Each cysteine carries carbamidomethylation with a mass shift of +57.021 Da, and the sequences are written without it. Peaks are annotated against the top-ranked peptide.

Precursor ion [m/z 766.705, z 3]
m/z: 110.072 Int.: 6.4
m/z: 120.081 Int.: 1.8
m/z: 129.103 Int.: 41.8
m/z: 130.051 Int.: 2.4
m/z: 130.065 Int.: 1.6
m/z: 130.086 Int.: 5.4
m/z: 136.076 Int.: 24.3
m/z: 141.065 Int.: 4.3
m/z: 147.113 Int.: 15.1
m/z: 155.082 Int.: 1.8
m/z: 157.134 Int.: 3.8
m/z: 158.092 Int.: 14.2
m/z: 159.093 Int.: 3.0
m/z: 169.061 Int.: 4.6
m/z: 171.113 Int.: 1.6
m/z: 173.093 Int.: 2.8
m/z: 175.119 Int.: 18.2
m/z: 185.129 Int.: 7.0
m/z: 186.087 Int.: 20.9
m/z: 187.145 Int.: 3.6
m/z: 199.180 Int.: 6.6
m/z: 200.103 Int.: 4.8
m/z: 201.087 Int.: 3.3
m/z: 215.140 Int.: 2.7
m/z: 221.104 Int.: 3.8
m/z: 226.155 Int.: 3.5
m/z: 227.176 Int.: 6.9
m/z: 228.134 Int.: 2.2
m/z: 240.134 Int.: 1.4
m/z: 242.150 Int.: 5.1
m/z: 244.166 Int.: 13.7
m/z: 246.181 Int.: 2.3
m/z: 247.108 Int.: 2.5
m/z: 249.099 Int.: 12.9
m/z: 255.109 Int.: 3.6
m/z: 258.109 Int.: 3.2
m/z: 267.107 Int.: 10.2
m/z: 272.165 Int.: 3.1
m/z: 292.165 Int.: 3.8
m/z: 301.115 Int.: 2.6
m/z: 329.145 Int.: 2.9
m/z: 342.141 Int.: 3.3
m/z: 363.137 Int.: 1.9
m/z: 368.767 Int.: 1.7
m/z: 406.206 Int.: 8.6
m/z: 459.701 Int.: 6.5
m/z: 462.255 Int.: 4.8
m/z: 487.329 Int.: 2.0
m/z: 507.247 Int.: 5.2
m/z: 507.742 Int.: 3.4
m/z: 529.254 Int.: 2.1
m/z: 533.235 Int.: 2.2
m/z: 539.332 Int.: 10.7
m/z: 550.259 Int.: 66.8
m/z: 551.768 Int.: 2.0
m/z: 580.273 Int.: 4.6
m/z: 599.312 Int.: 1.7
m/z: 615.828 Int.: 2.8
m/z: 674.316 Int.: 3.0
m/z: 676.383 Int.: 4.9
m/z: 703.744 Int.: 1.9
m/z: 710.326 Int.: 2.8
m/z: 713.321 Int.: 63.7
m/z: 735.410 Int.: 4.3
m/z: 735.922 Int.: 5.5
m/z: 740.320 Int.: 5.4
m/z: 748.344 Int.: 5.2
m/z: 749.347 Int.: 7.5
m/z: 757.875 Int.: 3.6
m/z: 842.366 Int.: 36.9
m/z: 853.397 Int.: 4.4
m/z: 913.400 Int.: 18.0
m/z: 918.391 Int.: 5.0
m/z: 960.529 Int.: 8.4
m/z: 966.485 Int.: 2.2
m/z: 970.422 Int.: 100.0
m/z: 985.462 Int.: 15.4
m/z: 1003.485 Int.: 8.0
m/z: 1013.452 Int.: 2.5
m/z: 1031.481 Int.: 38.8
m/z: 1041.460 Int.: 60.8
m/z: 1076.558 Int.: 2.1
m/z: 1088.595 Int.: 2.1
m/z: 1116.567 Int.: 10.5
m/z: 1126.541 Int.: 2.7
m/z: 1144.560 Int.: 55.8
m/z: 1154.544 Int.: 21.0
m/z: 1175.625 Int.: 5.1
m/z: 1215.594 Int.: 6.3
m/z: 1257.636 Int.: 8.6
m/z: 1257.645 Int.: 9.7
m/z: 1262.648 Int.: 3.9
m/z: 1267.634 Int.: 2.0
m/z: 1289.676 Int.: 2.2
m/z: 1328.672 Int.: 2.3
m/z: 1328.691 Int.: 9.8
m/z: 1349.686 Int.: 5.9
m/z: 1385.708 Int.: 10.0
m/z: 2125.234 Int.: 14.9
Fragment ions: 175.119: y1 +R, 406.206: y4 +GSS, 550.259: y6 +GS, 713.321: y7 +Y, 842.366: y8 +E, 913.400: y9 +A, 970.422: y10 +G, 1041.460: y11 +A, 1154.544: y12 +L, 1267.634: y13 +I, 292.165: b2 +YK, 918.391: b8, 459.701: b8++, 1031.481: b9 +I, 1144.560: b10 +I, 1257.645: b11 +L, 1328.691: b12 +A, 1385.708: b13 +G, 158.092: y1-NH3, 533.235: y6-NH3, 1003.485: a9, 1116.567: a10, 157.134: LA-CO internal, 173.093: AE-CO internal, 185.129: LA internal, 187.145: TI-CO internal, 199.180: II-CO internal, 200.103: AGA internal, 201.087: AE internal, 215.140: TI internal, 227.176: II internal, 242.150: LAG internal, 258.109: GAE internal, 329.145: AGAE internal, 110.072: imm(H), 136.076: imm(Y)
Top candidate: YKSEGHDTIILAGAEYGSGSSR (probable)
Modifications: none
Elemental formula: C98H152N28O36
Matched intensity: 65%
Bond coverage: 12 of 21
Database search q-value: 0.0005
Protein: Aconitate hydratase (LOC100838918, A0A0Q3F6L1)
Residues: 851-872
Organism: Brachypodium distachyon
Order not shown by the fragments: Y1-K2, S3-T8, G17-S18, G19-S21

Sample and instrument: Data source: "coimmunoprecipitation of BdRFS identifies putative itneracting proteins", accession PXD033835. Biological source: Brachypodium distachyon. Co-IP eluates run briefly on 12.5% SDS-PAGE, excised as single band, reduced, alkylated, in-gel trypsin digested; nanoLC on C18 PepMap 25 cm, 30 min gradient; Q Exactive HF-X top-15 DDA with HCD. Experimental condition: material: leaf; health: healthy; extract: co-immunoprecipitation eluate, in-gel trypsin digest. The digestion used trypsin. Multiply charged fragments may be listed at their singly charged m/z, since the data were charge-deconvoluted.